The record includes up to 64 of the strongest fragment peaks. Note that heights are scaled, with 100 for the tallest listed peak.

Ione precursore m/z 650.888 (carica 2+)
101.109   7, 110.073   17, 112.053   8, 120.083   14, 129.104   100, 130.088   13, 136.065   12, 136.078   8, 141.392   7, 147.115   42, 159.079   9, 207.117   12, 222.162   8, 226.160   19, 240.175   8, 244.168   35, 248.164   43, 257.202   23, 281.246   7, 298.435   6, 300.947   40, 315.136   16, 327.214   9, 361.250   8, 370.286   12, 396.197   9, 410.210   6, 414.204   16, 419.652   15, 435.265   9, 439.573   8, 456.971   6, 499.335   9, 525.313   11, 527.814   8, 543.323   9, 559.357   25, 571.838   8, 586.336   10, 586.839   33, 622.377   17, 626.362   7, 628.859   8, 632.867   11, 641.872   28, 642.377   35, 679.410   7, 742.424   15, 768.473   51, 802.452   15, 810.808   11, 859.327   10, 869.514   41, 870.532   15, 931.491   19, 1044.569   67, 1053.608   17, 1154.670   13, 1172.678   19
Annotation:
- y1, 147.115
- y2, 248.164
- y3, 361.250
- y5, 559.357
- y7, 802.452
- y8, 931.491
- y9, 1044.569
- y10, 1172.678
- y10^2+, 586.839
- b2, 257.202
- b3, 370.286
- b4, 499.335
- b6, 742.424
- b9, 1053.608
- b10, 1154.670
- y1-H2O, 129.104
- y1-NH3, 130.088
- b2-NH3, 240.175
- a1, 101.109
- prec-H2O^2+, 641.872
- prec-NH3^2+, 642.377
Proposed peptides:
#1 KKLENEPTLTK (almost certain, 99%)
Theoretical neutral mass: 1299.7398 Da | Matched intensity: 52% | Bonds covered: 8 of 10 | Precursor neutral mass: 1299.761 Da

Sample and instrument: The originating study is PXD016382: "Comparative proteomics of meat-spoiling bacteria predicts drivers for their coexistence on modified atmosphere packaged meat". Sample conditions: material: bacterial cells; medium: meat simulation medium; time: exponential growth phase. Proteolysis: trypsin. Peptides were fragmented with HCD and the spectra were recorded on Q Exactive HF-X.